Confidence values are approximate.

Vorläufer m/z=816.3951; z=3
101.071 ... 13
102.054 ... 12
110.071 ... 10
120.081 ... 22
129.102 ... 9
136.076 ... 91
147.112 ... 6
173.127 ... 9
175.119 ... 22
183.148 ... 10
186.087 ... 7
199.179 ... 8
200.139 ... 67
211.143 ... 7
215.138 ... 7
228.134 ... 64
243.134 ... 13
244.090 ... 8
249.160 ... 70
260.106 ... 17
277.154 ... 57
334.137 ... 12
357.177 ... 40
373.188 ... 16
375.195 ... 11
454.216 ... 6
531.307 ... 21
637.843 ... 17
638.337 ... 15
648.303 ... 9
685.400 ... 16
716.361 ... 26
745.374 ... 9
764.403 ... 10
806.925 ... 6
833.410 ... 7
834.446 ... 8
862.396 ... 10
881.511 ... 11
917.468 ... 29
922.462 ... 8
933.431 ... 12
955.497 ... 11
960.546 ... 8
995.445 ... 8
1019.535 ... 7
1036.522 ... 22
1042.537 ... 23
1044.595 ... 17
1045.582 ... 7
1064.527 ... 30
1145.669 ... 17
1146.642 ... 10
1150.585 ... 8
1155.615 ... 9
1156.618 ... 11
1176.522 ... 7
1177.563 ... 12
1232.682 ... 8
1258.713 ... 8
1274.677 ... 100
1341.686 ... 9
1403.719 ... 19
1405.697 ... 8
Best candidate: RGVSIATPVFDGANEADVNDMLR [0.90]
Monoisotopic mass: 2446.1911 Da; Mass error: -11.3 ppm; Matched intensity: 10%; Backbone bonds with an ion: 7 of 22; Precursor neutral mass: 2446.163 Da; Order not fixed by the main ion series: R1-T7, P8-V9, F10-A13, N14-E15, D17-V18, N19-L22
Fragment matches: 120.08 Imm-F; 175.12 y1; 685.40 b7; 933.43 y8; 102.05 Imm-E; 881.51 b9; 862.40 y7; 648.30 y5; 1176.52 y10

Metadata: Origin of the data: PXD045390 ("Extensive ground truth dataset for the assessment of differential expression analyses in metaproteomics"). The protease here was trypsin. Setup: Orbitrap Exploris 480, HCD.